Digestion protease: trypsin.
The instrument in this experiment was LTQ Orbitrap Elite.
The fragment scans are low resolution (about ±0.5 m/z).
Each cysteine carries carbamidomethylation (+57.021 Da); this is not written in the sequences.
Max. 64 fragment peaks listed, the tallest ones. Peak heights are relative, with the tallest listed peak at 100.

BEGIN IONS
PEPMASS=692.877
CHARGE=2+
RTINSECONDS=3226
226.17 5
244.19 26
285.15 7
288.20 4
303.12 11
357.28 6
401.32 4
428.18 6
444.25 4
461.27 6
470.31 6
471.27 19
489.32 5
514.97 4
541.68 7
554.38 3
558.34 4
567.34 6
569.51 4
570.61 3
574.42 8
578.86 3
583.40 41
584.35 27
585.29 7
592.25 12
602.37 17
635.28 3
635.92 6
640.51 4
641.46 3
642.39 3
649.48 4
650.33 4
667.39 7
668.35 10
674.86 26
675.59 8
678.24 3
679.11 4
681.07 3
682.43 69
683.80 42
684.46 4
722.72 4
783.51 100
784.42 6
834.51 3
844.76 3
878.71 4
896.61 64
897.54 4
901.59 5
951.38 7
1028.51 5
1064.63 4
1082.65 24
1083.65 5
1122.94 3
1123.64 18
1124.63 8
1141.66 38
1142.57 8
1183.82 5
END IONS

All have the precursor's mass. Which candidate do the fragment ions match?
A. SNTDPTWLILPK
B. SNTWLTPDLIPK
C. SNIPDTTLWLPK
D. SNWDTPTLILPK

B.

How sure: almost certain
Peak identities:
ion	m/z
y2 +PK	244.19
y3 +I	357.28
y4 +L	470.31
y6 +PD	682.43
y7 +T	783.51
y8 +L	896.61
y9 +W	1082.65
y10 +T	1183.82
y10++	592.25
y11++ +N	649.48
b3 +SNT	303.12
b4 +W	489.32
b5 +L	602.37
b9	1028.51
b10 +I	1141.66
y2-H2O	226.17
y5-H2O	567.34
y9-H2O	1064.63
y10-H2O++	583.40
b3-H2O	285.15
b4-H2O	471.27
b10-H2O	1123.64
a4	461.27
a5	574.42
precursor-H2O++	683.80
y7 M+1	784.42
y9 M+1	1083.65
b10 M+1	1142.57